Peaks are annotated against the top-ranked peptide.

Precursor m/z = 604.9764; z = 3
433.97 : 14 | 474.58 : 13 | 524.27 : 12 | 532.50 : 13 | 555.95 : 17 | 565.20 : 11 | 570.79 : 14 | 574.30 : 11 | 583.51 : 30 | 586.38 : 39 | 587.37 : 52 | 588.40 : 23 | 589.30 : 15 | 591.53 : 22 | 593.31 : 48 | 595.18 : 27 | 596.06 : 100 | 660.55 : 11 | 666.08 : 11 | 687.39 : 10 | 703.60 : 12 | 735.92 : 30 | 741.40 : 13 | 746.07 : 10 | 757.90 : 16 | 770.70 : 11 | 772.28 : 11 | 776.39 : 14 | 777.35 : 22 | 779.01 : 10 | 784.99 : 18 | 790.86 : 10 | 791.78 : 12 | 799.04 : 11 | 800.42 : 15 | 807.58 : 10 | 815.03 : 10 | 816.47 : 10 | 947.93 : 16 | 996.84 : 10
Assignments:
ion	m/z
b9++	474.58
b10++ +Y	555.95
b14++	776.39
y5-NH3+	587.37
y5-NH3+ iso1	588.40
Proposed sequence: SYQAAELIAYVNDISR
Probability correct: 60%
Measured neutral mass: 1811.907 Da

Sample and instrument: Taxon: Selaginella moellendorffii. Sample details: run type: fraction series; material: green tissue; extract: native protein extract, size exclusion chromatography; fraction: SEC fraction 04. The protease here was trypsin. Spectra from Orbitrap Fusion Lumos. Fragment masses are of low resolution, good to about 0.5 m/z.